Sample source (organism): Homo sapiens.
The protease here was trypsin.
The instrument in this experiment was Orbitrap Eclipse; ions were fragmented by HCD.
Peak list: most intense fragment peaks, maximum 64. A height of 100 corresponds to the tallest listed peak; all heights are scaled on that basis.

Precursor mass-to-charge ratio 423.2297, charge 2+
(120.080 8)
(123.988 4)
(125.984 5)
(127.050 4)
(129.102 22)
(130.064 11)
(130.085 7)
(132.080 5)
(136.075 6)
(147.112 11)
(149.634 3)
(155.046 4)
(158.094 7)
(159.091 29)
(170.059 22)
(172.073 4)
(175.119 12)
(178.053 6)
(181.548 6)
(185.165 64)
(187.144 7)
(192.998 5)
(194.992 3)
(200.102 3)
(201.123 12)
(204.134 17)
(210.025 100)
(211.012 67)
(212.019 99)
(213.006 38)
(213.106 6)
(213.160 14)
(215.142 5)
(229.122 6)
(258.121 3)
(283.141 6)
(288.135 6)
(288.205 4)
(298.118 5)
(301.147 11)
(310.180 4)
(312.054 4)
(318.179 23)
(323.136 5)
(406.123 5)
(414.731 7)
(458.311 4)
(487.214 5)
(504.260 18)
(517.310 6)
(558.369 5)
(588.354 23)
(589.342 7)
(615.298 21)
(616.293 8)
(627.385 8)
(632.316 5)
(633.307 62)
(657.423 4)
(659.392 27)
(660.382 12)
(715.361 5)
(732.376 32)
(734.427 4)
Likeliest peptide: IVEWNGK
Assignment confidence: 0.99
Modifications: none
Elemental formula: C39H60N10O11
Intensity explained: 34%
Bonds covered: 6 of 6
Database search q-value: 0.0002
From protein: Lysosome membrane protein 2 (SCARB2, Q14108)
Taxon: Homo sapiens
Fragment assignments: y1-18 129.102, y1-17 130.085, y1 147.112, immonium W 159.091, a2 185.165, y2 204.134, b2 213.160, y3-17 301.147, y3 318.179, y4 504.260, y5-18 615.298, y5 633.307, y6 732.376